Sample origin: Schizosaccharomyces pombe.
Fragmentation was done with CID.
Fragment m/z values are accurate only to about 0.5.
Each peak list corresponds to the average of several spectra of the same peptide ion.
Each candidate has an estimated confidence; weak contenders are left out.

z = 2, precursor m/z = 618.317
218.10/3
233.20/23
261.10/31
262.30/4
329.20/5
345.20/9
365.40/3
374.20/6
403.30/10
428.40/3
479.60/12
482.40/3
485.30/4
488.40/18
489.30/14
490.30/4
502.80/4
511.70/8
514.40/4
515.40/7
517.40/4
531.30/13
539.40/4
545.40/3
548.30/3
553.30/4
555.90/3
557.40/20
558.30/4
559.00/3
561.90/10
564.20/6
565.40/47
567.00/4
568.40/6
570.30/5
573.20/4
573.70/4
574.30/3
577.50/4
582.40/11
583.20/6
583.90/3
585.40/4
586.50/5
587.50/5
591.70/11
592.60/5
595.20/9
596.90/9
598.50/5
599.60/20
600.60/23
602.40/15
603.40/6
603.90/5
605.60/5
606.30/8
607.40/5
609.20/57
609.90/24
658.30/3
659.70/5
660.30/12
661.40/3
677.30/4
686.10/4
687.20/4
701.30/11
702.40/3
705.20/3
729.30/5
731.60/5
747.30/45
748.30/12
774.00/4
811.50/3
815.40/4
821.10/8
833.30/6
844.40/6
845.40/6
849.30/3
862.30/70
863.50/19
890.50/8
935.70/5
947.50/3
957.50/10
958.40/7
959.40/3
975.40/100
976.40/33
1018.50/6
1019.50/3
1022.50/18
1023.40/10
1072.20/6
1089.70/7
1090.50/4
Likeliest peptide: LFLDSEQNAAK
Reliability: 0.99
PTMs: none; Explained intensity: 48%; Bonds covered: 9 of 10; Source protein: CRAL-TRIO domain-containing protein C365.01 (SPBC365.01, Q9UUC2); Position in protein: 151-161; Residues the ladder does not order: A10-K11
Ion assignments: y2 (218.10); y4 (403.30); y5 (531.30); y6 (660.30); y7 (747.30); y8 (862.30); y9 (975.40); y9^2+ (488.40); y10^2+ (561.90); b2 (261.10); b3 (374.20); b6 (705.20); b7 (833.30); b8 (947.50); b9 (1018.50); y7-H2O (729.30); y8-H2O (844.40); y9-H2O (957.50); b7-H2O (815.40); a2 (233.20); a5 (548.30); a6 (677.30); precursor-H2O^2+ (609.20); y6 isotope (661.40); y7 isotope (748.30); y9 isotope (976.40); b9 isotope (1019.50)